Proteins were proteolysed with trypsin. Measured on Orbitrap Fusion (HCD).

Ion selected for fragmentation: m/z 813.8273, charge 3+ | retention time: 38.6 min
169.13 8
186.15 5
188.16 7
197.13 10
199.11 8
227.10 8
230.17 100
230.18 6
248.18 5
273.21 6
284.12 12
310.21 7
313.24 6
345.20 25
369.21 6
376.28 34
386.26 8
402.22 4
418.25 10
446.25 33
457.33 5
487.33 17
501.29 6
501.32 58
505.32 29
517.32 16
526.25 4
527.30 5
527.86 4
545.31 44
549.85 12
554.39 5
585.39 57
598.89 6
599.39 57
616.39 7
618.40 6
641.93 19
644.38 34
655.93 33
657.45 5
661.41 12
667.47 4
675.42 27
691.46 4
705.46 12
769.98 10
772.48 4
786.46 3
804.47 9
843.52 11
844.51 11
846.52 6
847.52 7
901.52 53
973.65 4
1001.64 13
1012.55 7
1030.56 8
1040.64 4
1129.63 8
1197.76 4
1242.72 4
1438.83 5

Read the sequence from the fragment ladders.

In neutral form, the 3+ precursor at m/z 813.8273 has a mass of 2438.460 Da.

y ladder (C-terminus first), start = water + proton (19.018):
y1 376.28: +357.26 = K(+229.16)
y2 505.32: +129.04 = E
y3 618.40: +113.08 = L/I
y4 675.42: +57.02 = G
y5 804.47: +129.05 = E
y6 901.52: +97.05 = P
y7 1030.56: +129.04 = E
y8 1129.63: +99.07 = V
y9 1242.72: +113.09 = L/I
y11 1438.83: +196.11 = a gap (could be P + V, in either order)
Step from the final y ion to the whole peptide (MH+): 1000.64 = a stretch that the mass alone does not identify

Reading the b ions from the N-terminus, with a proton (1.007) as the start:
b1 345.20: +344.19 = D with the terminal +229.16
b2 446.25: +101.05 = T
b3 545.31: +99.06 = V
b4 644.38: +99.07 = V
b5 1001.64: +357.26 = K(+229.16)
b7 1197.76: +196.12 = a gap (could be P + V, in either order)

These singly charged ions give only part of the sequence: (tmt)-DTVVK(tmt)[gap 196.12]LVEPEGLEK(tmt). Any L could be I.

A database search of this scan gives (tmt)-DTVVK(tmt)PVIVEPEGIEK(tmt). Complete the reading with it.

196.12: PV, 196.121 by calculation
The peptide's calculated mass is 2438.460 Da.

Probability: 99%
Peaks accounted for: 169.13 (int(PV-CO)) | 197.13 (int(PV)) | 199.11 (int(EP-CO)) | 227.10 (int(EP)) | 230.17 (intact tag) | 284.12 (int(PEG)) | 310.21 (int(PVI)) | 345.20 (b1) | 376.28 (y1) | 418.25 (a2) | 446.25 (b2) | 457.33 (int(VK(tmt))) | 501.32 (b5 2+) | 505.32 (y2) | 517.32 (a3) | 526.25 (int(PEGIE)) | 527.30 (b3-H2O) | 545.31 (b3) | 549.85 (b6 2+) | 554.39 (int(VK(tmt)P)) | 599.39 (b7 2+) | 616.39 (a4) | 618.40 (y3) | 644.38 (b4) | 655.93 (b8 2+) | 657.45 (int(TVVK(tmt))) | 667.47 (int(K(tmt)PVI)) | 675.42 (y4) | 705.46 (b9 2+) | 769.98 (b10 2+) | 786.46 (y5-H2O) | 804.47 (y5) | 901.52 (y6) | 973.65 (a5) | 1001.64 (b5) | 1012.55 (y7-H2O) | 1030.56 (y7) | 1129.63 (y8) | 1197.76 (b7) | 1242.72 (y9) | 1438.83 (y11)